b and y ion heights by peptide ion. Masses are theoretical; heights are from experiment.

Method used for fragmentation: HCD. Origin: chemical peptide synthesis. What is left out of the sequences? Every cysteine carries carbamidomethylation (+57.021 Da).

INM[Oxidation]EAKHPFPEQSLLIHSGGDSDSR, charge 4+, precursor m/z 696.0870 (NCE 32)
(175.119,128) y1
(228.134,205) b2
(262.151,999) y2
(375.170,51) b3
(420.705,51) b7++
(459.189,384) y9++
(464.210,205) y4
(534.257,26) y15+++
(542.766,154) b9++
(566.608,256) y16+++
(572.273,77) y11++
(575.249,51) b5
(628.815,26) y12++
(647.982,102) y18+++
(672.331,102) y13++
(693.280,282) y7
(693.668,77) y19+++
(697.023,128) b18+++
(719.843,51) b12++
(736.360,179) y14++
(763.359,128) b13++
(773.379,51) b21+++
(780.312,666) y8
(800.882,128) y15++
(802.390,26) b22+++
(803.059,51) y22+++
(819.901,154) b14++
(840.403,128) b7
(840.732,51) b23+++
(849.408,743) y16++
(852.071,77) y23+++
(876.443,77) b15++
(890.086,51) y24+++
(917.371,461) y9
(922.942,51) y17++
(932.985,26) b16++
(971.469,205) y18++
(1030.455,205) y10
(1073.541,26) b19++
(1084.524,102) b9
(1143.539,102) y11

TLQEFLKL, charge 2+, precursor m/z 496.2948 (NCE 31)
(132.102,148) y1
(215.139,629) b2
(260.197,814) y2
(343.198,111) b3
(373.281,222) y3
(472.240,111) b4
(520.349,296) y4
(649.392,407) y5
(777.451,999) y6
(890.535,185) y7

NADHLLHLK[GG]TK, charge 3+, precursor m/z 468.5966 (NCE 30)
(147.113,430) y1
(186.087,270) b2
(248.160,260) y2
(301.114,90) b3
(370.724,370) y5++
(401.204,260) b7++
(457.746,90) b8++
(483.808,310) y7++
(490.298,749) y3
(551.257,160) b5
(552.338,969) y8++
(578.815,110) b9++
(603.382,999) y4
(609.851,839) y9++
(645.370,959) y10++
(664.341,270) b6
(740.441,509) y5
(853.525,629) y6
(966.609,230) y7

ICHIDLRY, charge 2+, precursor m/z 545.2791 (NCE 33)
(182.081,100) y1
(274.122,150) b2
(338.182,50) y2
(408.722,989) y6++
(411.181,320) b3
(451.266,999) y3
(454.742,30) b7++
(488.737,829) y7++
(524.265,30) b4
(566.293,500) y4
(639.292,130) b5
(679.377,619) y5
(816.436,929) y6
(976.467,200) y7

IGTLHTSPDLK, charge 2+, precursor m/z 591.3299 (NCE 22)
(147.113,197) y1
(171.113,23) b2
(260.197,999) y2
(272.160,81) b3
(385.245,46) b4
(399.211,58) y7++
(455.753,58) y8++
(506.277,151) y9++
(518.277,23) b10++
(522.303,163) b5
(534.788,186) y10++
(623.351,93) b6
(660.356,267) y6
(710.383,58) b7
(797.415,279) y7
(910.499,46) y8
(922.463,801) b9
(1035.547,139) b10

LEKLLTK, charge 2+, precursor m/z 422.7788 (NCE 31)
(147.113,320) y1
(243.134,300) b2
(248.160,400) y2
(301.715,50) y5++
(361.245,410) y3
(366.237,30) y6++
(371.229,160) b3
(474.329,470) y4
(484.313,330) b4
(597.397,60) b5
(602.424,999) y5
(698.445,40) b6
(731.466,849) y6

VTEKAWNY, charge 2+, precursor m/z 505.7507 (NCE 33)
(182.081,999) y1
(201.123,320) b2
(296.124,160) y2
(330.166,40) b3
(415.214,40) b7++
(456.217,100) y7++
(458.261,90) b4
(482.203,70) y3
(529.298,220) b5
(681.336,150) y5
(810.378,280) y6
(911.426,320) y7

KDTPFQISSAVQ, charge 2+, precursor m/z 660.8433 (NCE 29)
(147.076,999) y1
(244.129,20) b2
(246.145,310) y2
(317.182,80) y3
(345.177,220) b3
(359.182,50) b6++
(404.214,20) y4
(415.724,60) b7++
(459.240,40) b8++
(491.246,80) y5
(502.756,10) b9++
(538.275,40) b10++
(587.809,10) b11++
(589.298,40) b5
(604.330,30) y6
(717.357,130) b6
(732.389,20) y7
(830.441,220) b7
(917.473,50) b8
(976.510,20) y9
(1004.505,50) b9
(1075.542,300) b10
(1174.610,310) b11

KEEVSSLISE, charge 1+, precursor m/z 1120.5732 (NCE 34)
(148.060,10) y1
(235.092,60) y2
(258.145,290) b2
(348.177,30) y3
(387.187,250) b3
(486.256,470) b4
(573.288,330) b5
(635.325,10) y6
(660.320,310) b6
(734.393,20) y7
(773.404,999) b7
(886.488,729) b8
(973.520,110) b9

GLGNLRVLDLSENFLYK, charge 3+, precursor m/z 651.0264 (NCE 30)
(147.113,110) y1
(171.113,210) b2
(228.134,40) b3
(310.176,260) y2
(423.260,120) y3
(469.775,50) b9++
(570.329,80) y4
(611.362,70) b6
(684.372,150) y5
(710.431,100) b7
(748.909,50) y12++
(805.451,70) y13++
(813.414,200) y6
(823.515,60) b8
(862.473,130) y14++
(890.983,999) y15++
(900.446,440) y7
(938.542,340) b9
(1013.530,100) y8
(1051.626,60) b10
(1128.557,140) y9

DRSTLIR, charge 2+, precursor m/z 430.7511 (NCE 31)
(175.119,370) y1
(272.135,40) b2
(288.203,40) y2
(373.238,999) y6++
(401.287,50) y3
(460.215,50) b4
(502.335,80) y4
(573.299,250) b5
(589.367,280) y5
(686.383,150) b6

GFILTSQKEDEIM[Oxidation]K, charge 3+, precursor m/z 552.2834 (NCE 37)
(147.113,470) y1
(205.097,999) b2
(294.148,679) y2
(318.181,390) b3
(407.232,180) y3
(454.723,100) y7++
(518.753,50) y8++
(536.275,160) y4
(562.269,280) y9++
(612.792,400) y10++
(651.302,200) y5
(669.334,320) y11++
(725.877,90) y12++
(780.344,330) y6
(908.439,280) y7
(1036.498,50) y8
(1123.530,120) y9
(1224.578,80) y10